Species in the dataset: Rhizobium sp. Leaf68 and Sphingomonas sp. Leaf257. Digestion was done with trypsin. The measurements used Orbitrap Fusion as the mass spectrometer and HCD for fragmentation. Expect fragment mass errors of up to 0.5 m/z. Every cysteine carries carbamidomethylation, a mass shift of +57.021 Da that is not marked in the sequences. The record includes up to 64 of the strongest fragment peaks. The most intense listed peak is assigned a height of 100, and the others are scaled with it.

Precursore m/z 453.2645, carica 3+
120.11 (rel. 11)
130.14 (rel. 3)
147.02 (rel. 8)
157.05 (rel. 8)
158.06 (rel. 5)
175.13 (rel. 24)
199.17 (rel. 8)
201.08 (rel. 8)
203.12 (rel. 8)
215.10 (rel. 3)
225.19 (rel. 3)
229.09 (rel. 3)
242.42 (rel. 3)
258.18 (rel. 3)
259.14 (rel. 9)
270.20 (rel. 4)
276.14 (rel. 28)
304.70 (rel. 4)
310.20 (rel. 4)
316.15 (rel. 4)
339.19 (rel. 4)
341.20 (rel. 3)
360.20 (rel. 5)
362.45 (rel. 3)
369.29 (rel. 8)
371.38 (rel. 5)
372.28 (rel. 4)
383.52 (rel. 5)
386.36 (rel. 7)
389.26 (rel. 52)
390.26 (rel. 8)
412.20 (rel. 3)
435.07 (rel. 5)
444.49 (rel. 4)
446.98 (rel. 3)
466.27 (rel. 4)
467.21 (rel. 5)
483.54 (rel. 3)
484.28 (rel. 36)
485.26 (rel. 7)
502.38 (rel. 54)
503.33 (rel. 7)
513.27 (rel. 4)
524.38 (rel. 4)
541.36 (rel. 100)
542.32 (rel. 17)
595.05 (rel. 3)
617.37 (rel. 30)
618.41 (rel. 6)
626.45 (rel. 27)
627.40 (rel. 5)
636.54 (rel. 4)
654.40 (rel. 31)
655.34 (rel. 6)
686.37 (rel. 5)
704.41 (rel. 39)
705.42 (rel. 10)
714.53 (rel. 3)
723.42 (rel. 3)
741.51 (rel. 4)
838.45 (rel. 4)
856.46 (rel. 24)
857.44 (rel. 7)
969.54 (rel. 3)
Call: RLVDGLSDLLTR
Conf.: 0.99
Lower-ranked matches: none found
Molecular formula: C58H104N18O19; Calculated monoisotopic mass: 1356.7725 Da; Intensity explained: 77%; Bonds covered: 10 of 11; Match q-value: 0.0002; Protein: histidine kinase (N4G62_03770, A0ABU5LMG9); Protein positions: 541-552
Fragment assignments: 157.05 y1-H2O, 175.13 y1, 258.18 y2-H2O, 259.14 y2-NH3, 270.20 b2, 276.14 y2, 341.20 a3, 369.29 b3, 389.26 y3, 390.26 y3 isotope, 466.27 b4-H2O, 484.28 b4, 502.38 y4, 503.33 y4 isotope, 541.36 b5, 542.32 b5 isotope, 617.37 y5, 618.41 y5 isotope, 626.45 a6, 654.40 b6, 655.34 b6 isotope, 686.37 y6-H2O, 704.41 y6, 705.42 y6 isotope, 723.42 b7-H2O, 741.51 b7, 838.45 b8-H2O, 856.46 b8, 969.54 b9